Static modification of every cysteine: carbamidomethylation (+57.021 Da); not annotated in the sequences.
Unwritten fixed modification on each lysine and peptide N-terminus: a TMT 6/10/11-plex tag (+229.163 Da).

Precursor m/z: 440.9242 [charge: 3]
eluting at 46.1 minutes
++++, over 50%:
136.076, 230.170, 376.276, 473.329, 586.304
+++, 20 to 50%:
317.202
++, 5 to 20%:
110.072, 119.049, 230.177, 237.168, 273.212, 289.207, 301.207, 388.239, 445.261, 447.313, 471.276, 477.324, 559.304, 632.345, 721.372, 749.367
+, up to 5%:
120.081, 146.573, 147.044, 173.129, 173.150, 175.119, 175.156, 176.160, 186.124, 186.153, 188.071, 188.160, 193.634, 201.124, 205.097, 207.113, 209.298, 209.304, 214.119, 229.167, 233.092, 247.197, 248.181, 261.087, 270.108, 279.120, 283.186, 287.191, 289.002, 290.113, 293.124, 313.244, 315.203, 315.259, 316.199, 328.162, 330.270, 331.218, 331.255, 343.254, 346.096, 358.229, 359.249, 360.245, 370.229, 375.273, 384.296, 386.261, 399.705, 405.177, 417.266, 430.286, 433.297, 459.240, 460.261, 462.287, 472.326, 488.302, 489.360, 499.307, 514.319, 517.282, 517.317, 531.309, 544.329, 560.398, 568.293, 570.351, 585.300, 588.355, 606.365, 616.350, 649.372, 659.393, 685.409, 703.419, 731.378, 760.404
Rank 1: SPGDYVPK, probability 95%
PTMs: only the fixed ones; Formula: C55[13C]8H99N11[15N]2O17; Theoretical neutral mass: 1319.7491 Da; Precursor mass error: +1.3 ppm; Intensity explained: 64%; Backbone bonds with an ion: 6 of 7; Protein: Prostamide/prostaglandin F synthase (PRXL2B, Q8TBF2); Protein positions: 166-173; Organism: Homo sapiens
Ion assignments: 136.076 is immonium Y, 230.170 is whole tag, 237.168 is y2++, 270.108 is internal-PGD, 289.207 is a1, 317.202 is b1, 359.249 is y1-NH3, 376.276 is y1, 386.261 is a2, 471.276 is b3, 473.329 is y2, 568.293 is b4-H2O, 586.304 is b4, 721.372 is a5, 749.367 is b5

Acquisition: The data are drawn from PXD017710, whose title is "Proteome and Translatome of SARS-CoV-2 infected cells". Organism of origin: Homo sapiens. For digestion, trypsin was used. Run on Q Exactive HF, fragmented with HCD.